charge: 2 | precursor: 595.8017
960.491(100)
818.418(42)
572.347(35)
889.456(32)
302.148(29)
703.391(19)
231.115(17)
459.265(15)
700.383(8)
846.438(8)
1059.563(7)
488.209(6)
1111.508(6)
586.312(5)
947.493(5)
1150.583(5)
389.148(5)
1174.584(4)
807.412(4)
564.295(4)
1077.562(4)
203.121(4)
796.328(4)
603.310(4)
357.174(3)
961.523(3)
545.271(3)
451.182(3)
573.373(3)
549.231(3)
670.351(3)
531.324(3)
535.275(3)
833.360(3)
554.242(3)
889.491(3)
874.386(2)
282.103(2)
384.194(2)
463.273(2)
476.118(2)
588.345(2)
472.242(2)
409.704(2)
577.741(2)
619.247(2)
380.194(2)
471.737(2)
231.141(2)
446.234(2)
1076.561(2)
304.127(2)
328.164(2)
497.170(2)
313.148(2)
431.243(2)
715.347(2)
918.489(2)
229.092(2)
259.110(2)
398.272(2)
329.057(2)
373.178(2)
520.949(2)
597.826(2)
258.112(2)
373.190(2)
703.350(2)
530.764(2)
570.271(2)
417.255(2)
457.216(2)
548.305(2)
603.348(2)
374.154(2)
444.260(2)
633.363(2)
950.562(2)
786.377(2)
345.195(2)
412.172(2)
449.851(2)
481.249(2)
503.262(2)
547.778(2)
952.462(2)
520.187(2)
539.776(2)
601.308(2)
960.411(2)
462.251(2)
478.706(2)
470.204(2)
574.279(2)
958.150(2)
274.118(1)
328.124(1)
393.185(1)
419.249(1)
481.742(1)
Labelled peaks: 459.265 -> y4; 572.347 -> y5 +I; 703.391 -> y6 +M; 818.418 -> y7 +D; 889.456 -> y8 +A; 960.491 -> y9 +A; 1059.563 -> y10 +V; 231.115 -> b2 +MV; 302.148 -> b3 +A; 373.190 -> b4 +A; 488.209 -> b5 +D; 619.247 -> b6 +M; 471.737 -> y9-H2O++; 472.242 -> y9-NH3++; 470.204 -> b5-H2O; 203.121 -> a2; 345.195 -> a4; 357.174 -> VAAD internal; 389.148 -> AADM internal
ID: MVAADMINVAR
Confidence: very high
PTMs: none
Chemical formula: C49H87N15O15S2
Theoretical neutral mass: 1189.5947 Da
Precursor error: -5.0 ppm
Matched intensity: 62%
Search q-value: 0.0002
Source protein: GDP-mannose 4,6-dehydratase (gmd, A0A0H3C5Y5)
Taxon: Caulobacter vibrioides
Neutral mass: 1189.589 Da
Termini: one end was not made by the enzyme
Order not shown by the fragments: N8-R11

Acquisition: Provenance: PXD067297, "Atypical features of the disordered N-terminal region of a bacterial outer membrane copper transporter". The biological source of the sample is Caulobacter vibrioides NA1000. Recorded for this sample: strain: NA1000; medium: PYE. Protease: trypsin. Instrument used: timsTOF Pro.